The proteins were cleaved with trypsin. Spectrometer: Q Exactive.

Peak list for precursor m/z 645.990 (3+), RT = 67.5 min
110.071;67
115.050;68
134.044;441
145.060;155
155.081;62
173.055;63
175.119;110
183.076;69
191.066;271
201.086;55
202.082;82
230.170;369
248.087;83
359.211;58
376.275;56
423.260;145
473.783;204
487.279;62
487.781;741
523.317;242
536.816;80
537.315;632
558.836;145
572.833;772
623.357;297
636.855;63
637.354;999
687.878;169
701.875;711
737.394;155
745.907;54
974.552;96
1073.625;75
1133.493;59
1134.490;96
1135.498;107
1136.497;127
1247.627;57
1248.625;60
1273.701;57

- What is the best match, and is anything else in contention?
  #1 [TMT6plex]-EK[TMT6plex]EEVAEEAQSGGD, 0.99

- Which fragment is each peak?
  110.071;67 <none>
115.050;68 <internal GG>
134.044;441 <y1>
145.060;155 <internal SG>
155.081;62 <none>
173.055;63 <y2-H2O>
175.119;110 <none>
183.076;69 <internal AE-H2O>
191.066;271 <y2>
201.086;55 <internal AE>
202.082;82 <internal SGG>
230.170;369 <whole tag>
248.087;83 <y3>
359.211;58 <b1>
376.275;56 <none>
423.260;145 <b3^2>
473.783;204 <none>
487.279;62 <none>
487.781;741 <b4^2>
523.317;242 <none>
536.816;80 <none>
537.315;632 <b5^2>
558.836;145 <none>
572.833;772 <b6^2>
623.357;297 <none>
636.855;63 <none>
637.354;999 <b7^2>
687.878;169 <none>
701.875;711 <b8^2>
737.394;155 <b9^2>
745.907;54 <none>
974.552;96 <b4>
1073.625;75 <b5>
1133.493;59 <none>
1134.490;96 <none>
1135.498;107 <none>
1136.497;127 <none>
1247.627;57 <none>
1248.625;60 <none>
1273.701;57 <b7>

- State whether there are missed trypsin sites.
  The count is 1, after K2.

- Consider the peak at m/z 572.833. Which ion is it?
  m/z 572.833, ion b6^2, the first 6 residues (EKEEVA), charge 2+.

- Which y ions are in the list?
  y1, y2 and y3.